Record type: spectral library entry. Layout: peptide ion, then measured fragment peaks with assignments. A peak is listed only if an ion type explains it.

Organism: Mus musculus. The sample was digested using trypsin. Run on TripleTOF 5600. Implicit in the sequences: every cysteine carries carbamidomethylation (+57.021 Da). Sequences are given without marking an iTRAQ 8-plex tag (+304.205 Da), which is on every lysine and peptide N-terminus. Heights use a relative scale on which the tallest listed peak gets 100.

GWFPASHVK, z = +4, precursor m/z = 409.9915
110.071 78 imm. H
362.234 92 b1
451.316 100 y1
520.315 43 a2
548.320 22 b2
550.379 38 y2
774.483 18 y4
942.565 15 y6
Certainty: 99%

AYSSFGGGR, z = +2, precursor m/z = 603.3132
136.075 4 imm. Y
158.091 6 y1-NH3
175.118 6 y1
215.117 2 y2-NH3
329.156 6 y4-NH3
346.185 4 y4
376.246 16 b1
476.219 3 y5-NH3
493.254 3 y5
511.311 3 a2
539.317 4 b2
580.286 3 y6
667.317 11 y7
695.364 3 b4-H2O
713.373 3 b4
830.391 20 y8
1031.521 2 b8
1205.620 100 precursor
Certainty: 99%

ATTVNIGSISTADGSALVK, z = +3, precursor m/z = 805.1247
305.213 28 cleaved tag
376.242 40 b1
451.318 100 y1
477.299 24 b2
550.395 60 y2
578.343 24 b3
663.470 46 y3
677.416 36 b4
734.493 25 y4
791.448 94 b5
904.541 25 b6
961.554 13 b7
993.584 36 y7
1030.581 70 b8-H2O
1048.587 27 b8
1143.645 14 b9-H2O
1161.667 16 b9
Certainty: 99%

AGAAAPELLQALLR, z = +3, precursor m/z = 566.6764
158.092 5 y1-NH3
175.119 25 y1
199.108 22 internal PE-CO
199.180 7 internal LL-CO
227.102 43 internal PE
227.177 4 internal LL
242.150 9 internal LQ
271.176 10 y2-NH3
288.204 9 y2
298.138 3 internal APE
305.214 7 cleaved tag
313.187 14 internal LQA
340.189 21 internal PEL
348.252 4 a1
355.231 4 internal LLQ
376.249 29 b1
401.288 10 y3
405.278 4 a2
426.270 8 internal LLQA
433.268 40 b2
453.270 4 internal PELL
455.301 4 y4-NH3
472.323 23 y4
476.312 23 a3
504.306 100 b3
547.347 15 a4
575.341 90 b4
583.356 11 y5-NH3
600.382 50 y5
618.385 9 a5
646.381 73 b5
713.462 41 y6
826.552 39 y7
844.485 4 a7
872.480 29 b7
937.576 5 y8-H2O
955.597 31 y8
985.565 8 b8
1034.635 3 y9-H2O
1052.648 70 y9
Certainty: 99%